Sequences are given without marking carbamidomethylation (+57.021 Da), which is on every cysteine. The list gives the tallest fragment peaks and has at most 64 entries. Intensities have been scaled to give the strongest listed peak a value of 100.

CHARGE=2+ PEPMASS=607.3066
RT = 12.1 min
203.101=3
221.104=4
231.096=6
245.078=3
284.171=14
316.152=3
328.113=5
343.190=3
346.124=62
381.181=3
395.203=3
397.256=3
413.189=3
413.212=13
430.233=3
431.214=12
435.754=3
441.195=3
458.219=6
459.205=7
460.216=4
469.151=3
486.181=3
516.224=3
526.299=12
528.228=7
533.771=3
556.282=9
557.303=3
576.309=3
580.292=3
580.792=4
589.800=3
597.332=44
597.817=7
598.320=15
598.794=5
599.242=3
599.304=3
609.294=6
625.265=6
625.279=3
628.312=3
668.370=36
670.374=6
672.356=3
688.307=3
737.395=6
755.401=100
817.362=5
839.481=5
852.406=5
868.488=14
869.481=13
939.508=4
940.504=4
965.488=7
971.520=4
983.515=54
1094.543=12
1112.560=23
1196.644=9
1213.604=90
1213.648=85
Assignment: TEDLSAALEHK, probability 99%
Modifications: none; Calculated mass: 1212.5986 Da; Precursor mass error: +0.0 ppm; Measured neutral mass: 1212.599 Da; Residues whose order the peaks leave open: H10-K11
Ions assigned: 755.40 y7 | 1213.60 precursor | 346.12 b3 | 983.52 y9 | 597.33 y5 | 668.37 y6 | 1112.56 y10 | 868.49 y8 | 284.17 y2 | 413.21 y3 | 431.21 a4 | 1094.54 y10-H2O | 526.30 y4 | 528.23 b5-H2O | 965.49 y9-H2O | 459.21 b4 | 737.40 y7-H2O | 231.10 b2 | 328.11 b3-H2O | 598.79 precursor-NH3++ | 395.20 y3-H2O | 245.08 internal ED | 316.15 internal DLS | 441.20 b4-H2O | 203.10 a2 | 688.31 b7

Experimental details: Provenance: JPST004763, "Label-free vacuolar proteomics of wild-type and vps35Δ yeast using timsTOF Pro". The analysed material came from Saccharomyces cerevisiae. Sample details: strain: BY4741; material: isolated vacuoles; genotype: wild type; time: stationary phase. Digestion enzyme: trypsin. Data acquired on timsTOF Pro.